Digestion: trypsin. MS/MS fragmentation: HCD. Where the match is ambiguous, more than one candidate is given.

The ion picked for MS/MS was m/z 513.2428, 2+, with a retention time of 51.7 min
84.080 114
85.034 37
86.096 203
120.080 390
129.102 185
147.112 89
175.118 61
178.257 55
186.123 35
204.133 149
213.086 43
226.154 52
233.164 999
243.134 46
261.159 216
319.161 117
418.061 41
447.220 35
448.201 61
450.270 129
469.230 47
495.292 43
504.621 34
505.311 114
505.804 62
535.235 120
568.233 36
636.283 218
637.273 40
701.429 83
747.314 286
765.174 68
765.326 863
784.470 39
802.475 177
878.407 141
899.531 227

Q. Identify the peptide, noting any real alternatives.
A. FIETSEDGK
Confidence: 99%

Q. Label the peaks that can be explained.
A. [(84.080, "immonium K-NH3"), (86.096, "immonium L/I"), (120.080, "immonium F"), (129.102, "y1-H2O"), (147.112, "y1"), (186.123, "y2-H2O"), (204.133, "y2"), (233.164, "a2"), (243.134, "internal IE"), (261.159, "b2"), (319.161, "y3"), (448.201, "y4"), (535.235, "y5"), (636.283, "y6"), (747.314, "y7-H2O"), (765.326, "y7"), (878.407, "y8")]

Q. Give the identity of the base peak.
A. m/z 233.164 represents a2, namely the first 2 residues (FI), charge 1+, minus CO.

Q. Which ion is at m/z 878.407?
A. What appears at m/z 878.407 is y8, namely the last 8 residues (IETSEDGK), charge 1+.